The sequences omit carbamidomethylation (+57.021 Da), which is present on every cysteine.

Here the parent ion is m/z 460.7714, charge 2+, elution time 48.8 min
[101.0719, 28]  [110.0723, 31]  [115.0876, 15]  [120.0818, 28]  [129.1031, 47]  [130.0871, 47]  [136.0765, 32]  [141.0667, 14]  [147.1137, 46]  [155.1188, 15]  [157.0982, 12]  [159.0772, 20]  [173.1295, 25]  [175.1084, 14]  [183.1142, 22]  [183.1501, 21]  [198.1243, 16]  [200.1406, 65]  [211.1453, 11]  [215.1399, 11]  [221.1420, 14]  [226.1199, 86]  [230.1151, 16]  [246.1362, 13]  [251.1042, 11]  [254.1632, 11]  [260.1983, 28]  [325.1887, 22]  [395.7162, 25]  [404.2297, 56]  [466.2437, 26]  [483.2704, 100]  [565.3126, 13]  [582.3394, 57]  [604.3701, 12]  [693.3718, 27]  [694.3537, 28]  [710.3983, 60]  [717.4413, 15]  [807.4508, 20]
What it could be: {"LPQVPRPN": 0.99}
Mods: none; Molecular formula: C41H69N13O11; Theoretical neutral mass: 919.5240 Da; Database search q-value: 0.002; Source protein: Large ribosomal subunit protein uL1 (RPL10A, Q9UVJ4); Protein positions: 55-62; Species: Candida albicans; Measured neutral mass: 919.528 Da
Peak identities: immonium Q (101.0719) | a2+ (183.1501) | b2+ (211.1453) | y2+ (230.1151) | int. PQV (325.1887) | y7-NH3++ (395.7162) | y7++ (404.2297) | y4-NH3+ (466.2437) | y4+ (483.2704) | y5-NH3+ (565.3126) | y5+ (582.3394) | y6-NH3+ (693.3718) | y6+ (710.3983) | y7+ (807.4508)

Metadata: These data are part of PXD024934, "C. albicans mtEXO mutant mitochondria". The sample material stems from Candida albicans. Digestion was done with trypsin. The measurements used LTQ Orbitrap Elite as the mass spectrometer and HCD for fragmentation.